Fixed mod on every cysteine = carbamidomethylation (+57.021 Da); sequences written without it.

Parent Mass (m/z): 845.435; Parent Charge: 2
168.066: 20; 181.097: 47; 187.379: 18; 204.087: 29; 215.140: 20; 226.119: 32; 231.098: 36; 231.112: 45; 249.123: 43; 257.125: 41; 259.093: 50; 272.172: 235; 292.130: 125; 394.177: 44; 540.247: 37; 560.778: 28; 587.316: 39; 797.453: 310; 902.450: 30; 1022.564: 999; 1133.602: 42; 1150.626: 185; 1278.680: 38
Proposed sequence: FTYQQPQPLSVEPR
Reliability: high, 99%
Could also be: nothing close
Formula: C77H116N20O23
Monoisotopic mass: 1688.8522 Da
Explained intensity: 89%
Bonds covered: 7 of 13
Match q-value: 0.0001
From protein: Plexin-B2 (Plxnb2, B2RXS4)
Species: Mus musculus
Stretches of unproven order: F1-T2, P6-Q7, P8-L9, S10-E12, P13-R14
Ions assigned: 226.119 int. QP | 231.112 b2-H2O | 249.123 b2 | 257.125 int. QQ | 272.172 y2 | 292.130 int. YQ | 394.177 b3-H2O | 540.247 b4 | 587.316 y5 | 797.453 y7 | 1022.564 y9 | 1133.602 y10-NH3 | 1150.626 y10 | 1278.680 y11

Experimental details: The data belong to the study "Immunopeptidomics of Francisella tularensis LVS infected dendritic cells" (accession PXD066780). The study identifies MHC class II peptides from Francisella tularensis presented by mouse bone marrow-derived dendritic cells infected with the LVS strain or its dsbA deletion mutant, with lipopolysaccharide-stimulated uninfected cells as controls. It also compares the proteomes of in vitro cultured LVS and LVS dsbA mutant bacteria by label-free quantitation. Digestion: none; peptides measured without protease treatment. Spectra from Q Exactive.